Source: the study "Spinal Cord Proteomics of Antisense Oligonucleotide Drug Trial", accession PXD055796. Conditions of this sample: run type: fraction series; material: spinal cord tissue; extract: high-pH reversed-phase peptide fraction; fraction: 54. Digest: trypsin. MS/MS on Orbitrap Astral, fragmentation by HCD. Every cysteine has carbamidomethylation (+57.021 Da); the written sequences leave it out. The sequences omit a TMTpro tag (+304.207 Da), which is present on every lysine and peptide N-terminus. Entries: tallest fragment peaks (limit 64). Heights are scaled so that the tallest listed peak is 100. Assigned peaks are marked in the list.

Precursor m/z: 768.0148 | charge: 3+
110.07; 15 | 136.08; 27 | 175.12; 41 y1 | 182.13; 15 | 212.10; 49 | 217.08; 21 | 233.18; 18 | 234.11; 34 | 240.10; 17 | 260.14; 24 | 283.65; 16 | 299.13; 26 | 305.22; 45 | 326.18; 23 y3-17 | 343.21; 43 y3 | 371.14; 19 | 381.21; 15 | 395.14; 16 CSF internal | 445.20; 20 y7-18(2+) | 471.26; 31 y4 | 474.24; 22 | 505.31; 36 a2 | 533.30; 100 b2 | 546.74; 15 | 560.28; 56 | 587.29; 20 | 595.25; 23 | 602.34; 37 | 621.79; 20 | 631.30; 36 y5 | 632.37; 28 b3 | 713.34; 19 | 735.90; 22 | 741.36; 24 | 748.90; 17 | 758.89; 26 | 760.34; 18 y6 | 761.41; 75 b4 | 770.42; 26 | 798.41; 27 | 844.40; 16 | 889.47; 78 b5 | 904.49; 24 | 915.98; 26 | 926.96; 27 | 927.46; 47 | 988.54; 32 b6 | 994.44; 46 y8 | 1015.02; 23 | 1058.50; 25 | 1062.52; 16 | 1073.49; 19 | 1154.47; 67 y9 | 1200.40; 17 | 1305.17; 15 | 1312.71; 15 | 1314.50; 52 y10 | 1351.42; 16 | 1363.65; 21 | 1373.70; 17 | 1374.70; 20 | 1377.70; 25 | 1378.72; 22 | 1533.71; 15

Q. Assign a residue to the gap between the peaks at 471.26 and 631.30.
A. The residue mass of cysteine (C) with carbamidomethylation is 160.03, which matches the gap of 160.04.

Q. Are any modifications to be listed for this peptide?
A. No modification to report.

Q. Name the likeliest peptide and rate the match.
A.
1. NNVEQVCCSFECQPAR - very high

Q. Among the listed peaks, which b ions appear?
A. b2, b3, b4, b5 and b6.

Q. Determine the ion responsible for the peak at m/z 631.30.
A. m/z 631.30 is due to y5, that is, the last 5 residues (CQPAR), charge 1+.

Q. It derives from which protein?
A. Collagen alpha-1(VI) chain (COL6A1, P12109), residues 241 to 256.

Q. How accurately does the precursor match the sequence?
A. Calculation gives m/z 768.0160, hence an error of -1.5 ppm.